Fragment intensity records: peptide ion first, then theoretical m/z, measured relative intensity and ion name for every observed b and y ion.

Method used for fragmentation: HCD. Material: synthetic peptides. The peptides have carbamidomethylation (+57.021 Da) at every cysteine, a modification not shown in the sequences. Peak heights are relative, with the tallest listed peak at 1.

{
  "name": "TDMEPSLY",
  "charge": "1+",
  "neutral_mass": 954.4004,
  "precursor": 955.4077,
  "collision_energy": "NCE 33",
  "peaks": [[182.081, 0.08, "y1"], [217.082, 0.30, "b2"], [295.165, 0.38, "y2"], [348.122, 0.27, "b3"], [382.197, 0.11, "y3"], [477.165, 0.18, "b4"], [479.250, 1.00, "y4"], [774.334, 0.04, "b7"]]
}

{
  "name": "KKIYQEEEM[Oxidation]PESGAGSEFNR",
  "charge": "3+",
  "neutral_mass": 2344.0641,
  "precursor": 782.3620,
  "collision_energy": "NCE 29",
  "peaks": [[129.102, 0.11, "b2^2"], [175.119, 0.07, "y1"], [257.197, 0.08, "b2"], [289.162, 0.03, "y2"], [370.281, 0.12, "b3"], [390.685, 0.01, "y7^2"], [419.196, 0.02, "y8^2"], [436.230, 0.11, "y3"], [460.248, 0.02, "b7^2"], [462.712, 0.02, "y9^2"], [524.769, 0.12, "b8^2"], [533.345, 0.08, "b4"], [565.273, 0.07, "y4"], [575.760, 0.60, "y11^2"], [598.287, 0.30, "b9^2"], [646.813, 0.03, "b10^2"], [649.278, 0.06, "y12^2"], [652.305, 0.12, "y5"], [661.403, 0.09, "b5"], [709.326, 0.51, "y6"], [711.334, 0.16, "b11^2"], [754.851, 0.06, "b12^2"], [780.363, 0.24, "y7"], [783.361, 0.04, "b13^2"], [790.446, 0.08, "b6"], [818.880, 0.04, "b14^2"], [837.385, 0.60, "y8"], [847.391, 0.01, "b15^2"], [919.488, 0.08, "b7"], [924.417, 1.00, "y9"], [1048.531, 0.15, "b8"], [1053.460, 0.15, "y10"], [1150.512, 0.51, "y11"], [1195.566, 0.25, "b9"], [1297.548, 0.01, "y12"]]
}

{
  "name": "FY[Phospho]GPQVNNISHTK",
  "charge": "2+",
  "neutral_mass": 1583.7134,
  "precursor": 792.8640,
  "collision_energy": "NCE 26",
  "peaks": [[147.113, 0.06, "y1"], [248.160, 0.19, "y2"], [385.219, 0.15, "y3"], [391.105, 0.74, "b2"], [448.127, 0.40, "b3"], [472.251, 0.38, "y4"], [569.304, 0.15, "y10^2"], [585.336, 0.06, "y5"], [597.815, 1.00, "y11^2"], [673.238, 0.19, "b5"], [699.378, 0.16, "y6"], [719.330, 0.22, "y12^2"], [719.811, 0.17, "b12^2"], [772.307, 0.33, "b6"], [813.421, 0.70, "y7"], [886.349, 0.04, "b7"], [912.490, 0.29, "y8"], [1000.392, 0.04, "b8"], [1040.548, 0.05, "y9"], [1113.476, 0.06, "b9"], [1137.601, 0.38, "y10"], [1194.623, 0.74, "y11"], [1337.567, 0.05, "b11"]]
}

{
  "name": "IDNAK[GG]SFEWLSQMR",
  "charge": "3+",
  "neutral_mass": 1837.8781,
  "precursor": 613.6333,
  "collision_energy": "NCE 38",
  "peaks": [[175.119, 0.23, "y1"], [229.118, 0.10, "b2"], [306.159, 0.11, "y2"], [414.198, 0.07, "b4"], [434.218, 0.13, "y3"], [521.250, 1.00, "y4"], [634.334, 0.60, "y5"], [656.336, 0.06, "b5"], [820.413, 0.50, "y6"], [949.456, 0.26, "y7"], [1096.524, 0.15, "y8"], [1183.556, 0.36, "y9"]]
}

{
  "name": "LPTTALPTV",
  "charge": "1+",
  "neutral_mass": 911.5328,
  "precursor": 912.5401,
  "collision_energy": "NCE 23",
  "peaks": [[316.187, 0.10, "y3"], [413.239, 0.02, "b4"], [429.271, 0.07, "y4"], [484.277, 0.30, "b5"], [597.361, 1.00, "b6"], [601.356, 0.01, "y6"], [694.413, 0.02, "b7"], [795.461, 0.04, "b8"], [799.456, 0.01, "y8"]]
}

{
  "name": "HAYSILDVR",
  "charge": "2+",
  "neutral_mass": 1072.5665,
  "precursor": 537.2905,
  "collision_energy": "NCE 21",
  "peaks": [[175.119, 0.02, "y1"], [209.103, 0.46, "b2"], [274.187, 1.00, "y2"], [372.167, 0.09, "b3"], [389.214, 0.02, "y3"], [459.199, 0.02, "b4"], [502.298, 0.03, "y4"], [572.283, 0.04, "b5"], [615.382, 0.03, "y5"], [685.367, 0.03, "b6"], [702.414, 0.13, "y6"], [800.394, 0.82, "b7"], [865.478, 0.51, "y7"], [899.462, 0.02, "b8"], [936.515, 0.18, "y8"]]
}

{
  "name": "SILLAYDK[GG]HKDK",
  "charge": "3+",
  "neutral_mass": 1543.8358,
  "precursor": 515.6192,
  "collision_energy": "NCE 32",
  "peaks": [[147.113, 0.06, "y1"], [201.123, 0.42, "b2"], [262.140, 0.11, "y2"], [314.207, 0.11, "b3"], [385.219, 0.04, "y5^2"], [390.235, 0.06, "y3"], [442.733, 0.04, "y6^2"], [524.265, 0.25, "y7^2"], [527.294, 0.09, "y4"], [559.783, 0.73, "y8^2"], [616.325, 0.69, "y9^2"], [672.867, 1.00, "y10^2"], [769.432, 0.13, "y5"], [884.458, 0.15, "y6"], [1047.522, 0.16, "y7"], [1118.559, 0.25, "y8"], [1231.643, 0.02, "y9"]]
}

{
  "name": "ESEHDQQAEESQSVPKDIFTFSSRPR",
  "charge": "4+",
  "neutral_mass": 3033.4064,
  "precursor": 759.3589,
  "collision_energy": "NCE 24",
  "peaks": [[484.265, 0.10, "y12^3"], [527.707, 0.10, "b9^2"], [555.806, 0.10, "y9^2"], [592.229, 0.10, "b10^2"], [598.210, 0.05, "b5"], [617.995, 0.19, "y16^3"], [635.745, 0.05, "b11^2"], [661.009, 0.10, "y17^3"], [704.024, 0.05, "y18^3"], [725.894, 1.00, "y12^2"], [726.269, 0.05, "b6"], [727.703, 0.05, "y19^3"], [743.290, 0.10, "b13^2"], [775.428, 0.14, "y13^2"], [818.944, 0.43, "y14^2"], [851.417, 0.10, "y22^3"], [854.328, 0.10, "b7"], [882.973, 0.14, "y15^2"], [925.365, 0.10, "b8"], [926.489, 0.14, "y16^2"], [991.010, 0.10, "y17^2"], [1054.407, 0.05, "b9"], [1183.450, 0.10, "b10"]]
}

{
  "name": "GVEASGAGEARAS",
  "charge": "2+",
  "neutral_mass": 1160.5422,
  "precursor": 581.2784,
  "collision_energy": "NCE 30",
  "peaks": [[157.097, 0.58, "b2"], [177.087, 0.01, "y2"], [286.140, 0.47, "b3"], [333.188, 0.08, "y3"], [357.177, 0.14, "b4"], [403.194, 0.06, "y9^2"], [404.225, 0.25, "y4"], [438.712, 0.02, "y10^2"], [444.209, 0.12, "b5"], [501.230, 0.04, "b6"], [503.233, 0.07, "y11^2"], [533.268, 0.09, "y5"], [572.267, 0.19, "b7"], [590.289, 0.75, "y6"], [661.326, 0.29, "y7"], [718.348, 0.89, "y8"], [805.380, 1.00, "y9"], [876.417, 0.59, "y10"], [1005.460, 0.29, "y11"]]
}

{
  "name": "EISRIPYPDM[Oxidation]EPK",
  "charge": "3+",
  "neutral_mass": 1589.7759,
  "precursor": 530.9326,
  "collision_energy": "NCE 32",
  "peaks": [[147.113, 0.04, "y1"], [244.166, 0.25, "y2"], [300.179, 0.03, "b5^2"], [348.706, 0.07, "b6^2"], [366.665, 0.28, "y6^2"], [486.267, 0.05, "b4"], [520.244, 0.13, "y4"], [599.351, 0.16, "b5"], [635.271, 0.14, "y5"], [674.832, 0.24, "y11^2"], [731.374, 0.03, "y12^2"], [732.323, 1.00, "y6"], [859.467, 0.07, "b7"], [895.387, 0.05, "y7"], [992.439, 0.03, "y8"]]
}

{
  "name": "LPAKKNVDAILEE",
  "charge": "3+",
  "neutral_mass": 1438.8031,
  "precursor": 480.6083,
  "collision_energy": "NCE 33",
  "peaks": [[148.060, 1.00, "y1"], [211.144, 0.10, "b2"], [277.103, 0.06, "y2"], [282.181, 0.03, "b3"], [376.245, 0.03, "b7^2"], [410.276, 0.04, "b4"], [433.758, 0.06, "b8^2"], [469.277, 0.88, "b9^2"], [525.819, 0.77, "b10^2"], [582.361, 0.14, "b11^2"], [646.882, 0.02, "b12^2"], [652.414, 0.01, "b6"], [751.482, 0.06, "b7"], [866.509, 0.04, "b8"], [937.547, 0.19, "b9"], [1050.631, 0.15, "b10"]]
}

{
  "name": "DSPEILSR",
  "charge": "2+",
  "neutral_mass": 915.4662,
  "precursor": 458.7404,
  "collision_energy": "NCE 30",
  "peaks": [[175.119, 0.06, "y1"], [203.066, 0.10, "b2"], [262.151, 0.09, "y2"], [357.711, 1.00, "y6^2"], [375.235, 0.25, "y3"], [401.227, 0.01, "y7^2"], [429.162, 0.02, "b4"], [488.319, 0.51, "y4"], [617.362, 0.43, "y5"], [655.330, 0.02, "b6"], [714.414, 0.43, "y6"]]
}

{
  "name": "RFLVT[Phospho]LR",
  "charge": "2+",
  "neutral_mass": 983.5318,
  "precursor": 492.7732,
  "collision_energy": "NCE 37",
  "peaks": [[175.119, 1.00, "y1"], [288.203, 0.45, "y2"], [304.177, 0.07, "b2"], [417.261, 0.19, "b3"], [516.329, 0.28, "b4"]]
}